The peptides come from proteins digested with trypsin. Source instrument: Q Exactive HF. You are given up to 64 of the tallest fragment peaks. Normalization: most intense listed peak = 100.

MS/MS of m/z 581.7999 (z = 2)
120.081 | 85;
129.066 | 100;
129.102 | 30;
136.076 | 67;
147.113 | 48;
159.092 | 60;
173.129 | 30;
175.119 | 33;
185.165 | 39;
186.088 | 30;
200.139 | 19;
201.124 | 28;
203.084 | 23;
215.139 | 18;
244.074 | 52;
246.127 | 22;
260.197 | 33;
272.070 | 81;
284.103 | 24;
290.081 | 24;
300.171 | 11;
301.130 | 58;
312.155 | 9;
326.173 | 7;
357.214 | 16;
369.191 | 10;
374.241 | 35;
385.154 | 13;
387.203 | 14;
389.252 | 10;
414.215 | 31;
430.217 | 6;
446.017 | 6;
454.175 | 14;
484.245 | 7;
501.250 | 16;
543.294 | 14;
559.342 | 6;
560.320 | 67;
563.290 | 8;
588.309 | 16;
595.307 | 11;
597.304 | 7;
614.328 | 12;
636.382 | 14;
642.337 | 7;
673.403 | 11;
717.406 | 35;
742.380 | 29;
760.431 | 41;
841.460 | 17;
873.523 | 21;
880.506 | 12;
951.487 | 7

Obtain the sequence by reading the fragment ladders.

Precursor m/z 581.7999, charge 2+, neutral mass 1161.585 Da.

y ladder, starting at 19.018 for water plus a proton, read from the C-terminus:
y1 147.113: +128.095 = K
y2 260.197: +113.084 = L/I
y3 374.241: +114.044 = N
y4 560.320: +186.079 = W
y5 673.403: +113.083 = L/I
y6 760.431: +87.028 = S
y7 873.523: +113.092 = L/I
Whole peptide (MH+) minus the last y ion: 289.07 = possibly C(+57.02) + E (order not shown)

Reading, N- to C-terminus: <289.07>LSLWNLK (unresolved stretches are given as masses). L stands for leucine or isoleucine, which have the same mass.

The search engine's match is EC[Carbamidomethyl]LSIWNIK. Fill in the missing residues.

EC[Carbamidomethyl] accounts for the 289.07 gap (calc. 289.073).
Peptide mass: 1161.585 Da (calculated).

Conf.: high
Peak identities: y1-H2O (129.102), y1 (147.113), imm. W (159.092), y2 (260.197), b2-H2O (272.070), b2 (290.081), y3-NH3 (357.214), internal SIW-H2O (369.191), y3 (374.241), b3-H2O (385.154), internal SIW (387.203), internal IWN (414.215), y4-NH3 (543.294), y4 (560.320), y5 (673.403), y6 (760.431), y7 (873.523)